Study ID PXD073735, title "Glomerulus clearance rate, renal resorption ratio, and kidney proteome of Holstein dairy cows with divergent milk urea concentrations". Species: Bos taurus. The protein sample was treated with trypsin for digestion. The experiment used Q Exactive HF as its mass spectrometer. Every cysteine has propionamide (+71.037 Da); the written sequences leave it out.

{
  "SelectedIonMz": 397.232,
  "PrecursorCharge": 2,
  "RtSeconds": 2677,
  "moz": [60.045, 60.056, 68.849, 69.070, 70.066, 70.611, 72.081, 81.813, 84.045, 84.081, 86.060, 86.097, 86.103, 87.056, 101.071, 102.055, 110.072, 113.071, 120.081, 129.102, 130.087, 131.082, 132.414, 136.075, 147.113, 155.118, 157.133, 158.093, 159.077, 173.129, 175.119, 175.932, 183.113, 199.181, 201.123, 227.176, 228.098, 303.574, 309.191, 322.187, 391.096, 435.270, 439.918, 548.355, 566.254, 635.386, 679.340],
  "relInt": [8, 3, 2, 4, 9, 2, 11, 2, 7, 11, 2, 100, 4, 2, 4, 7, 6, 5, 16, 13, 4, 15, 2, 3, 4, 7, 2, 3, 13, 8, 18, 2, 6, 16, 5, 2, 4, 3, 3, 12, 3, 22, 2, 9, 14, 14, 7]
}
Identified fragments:
ion	m/z
y1+ +R	175.119
y2+ +F	322.187
y3+ +L	435.270
y4+ +L	548.355
y5+ +S	635.386
b2+ +AS	159.077
y1-NH3+	158.093
y5-H2O++	309.191
b3-H2O+	228.098
a2+	131.082
int. SL-CO	173.129
int. SL-H2O	183.113
int. LL-CO	199.181
int. SL	201.123
int. LL	227.176
imm. S	60.045
imm. L/I	86.097
imm. F	120.081
Ranked matches:
1. ASSLLFR	very likely, 95%
Modifications: none
Molecular formula: C36H60N10O10
Monoisotopic mass: 792.4494 Da
Bonds covered: 5 of 6
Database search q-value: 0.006
Source protein: ATP-binding cassette sub-family C member 6 (ABCC6, G5E626)
Precursor neutral mass: 792.449 Da
Order not shown by the fragments: A1-S2